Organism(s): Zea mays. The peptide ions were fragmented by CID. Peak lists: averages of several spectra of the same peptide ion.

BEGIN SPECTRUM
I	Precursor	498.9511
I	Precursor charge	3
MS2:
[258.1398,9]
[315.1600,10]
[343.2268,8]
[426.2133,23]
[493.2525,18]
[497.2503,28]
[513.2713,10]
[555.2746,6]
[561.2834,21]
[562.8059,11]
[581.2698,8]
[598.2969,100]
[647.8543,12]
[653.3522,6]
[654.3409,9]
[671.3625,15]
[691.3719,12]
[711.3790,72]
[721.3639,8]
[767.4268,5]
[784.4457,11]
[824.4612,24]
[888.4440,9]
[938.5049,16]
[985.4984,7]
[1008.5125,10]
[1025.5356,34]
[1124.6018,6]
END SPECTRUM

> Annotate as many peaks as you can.
y(6): 598.2969
y(7): 711.3790
y(10): 1025.5356
y(5): 497.2503
y(8): 824.4612
y(4): 426.2133
y(9): 938.5049
b(7): 671.3625
y(14)^2: 691.3719
y(13)^2: 647.8543
b(8): 784.4457
y(11)^2: 562.8059
y(10)^2: 513.2713
int. SNL: 315.1600
y(10)-17: 1008.5125
b(7)-17: 654.3409
b(3): 258.1398
y(6)-17: 581.2698
y(11): 1124.6018
b(7)-18: 653.3522

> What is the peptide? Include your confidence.
LSGLVSNLITAGHGR - near certain, 99%

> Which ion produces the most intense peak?
m/z 598.2969 represents y(6), namely the last 6 residues (TAGHGR), charge 1+.

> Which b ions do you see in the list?
b3, b7 and b8.

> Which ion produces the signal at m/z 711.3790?
Ion: y(7). m/z: 711.3790. Corresponds to the last 7 residues (ITAGHGR), charge 1+.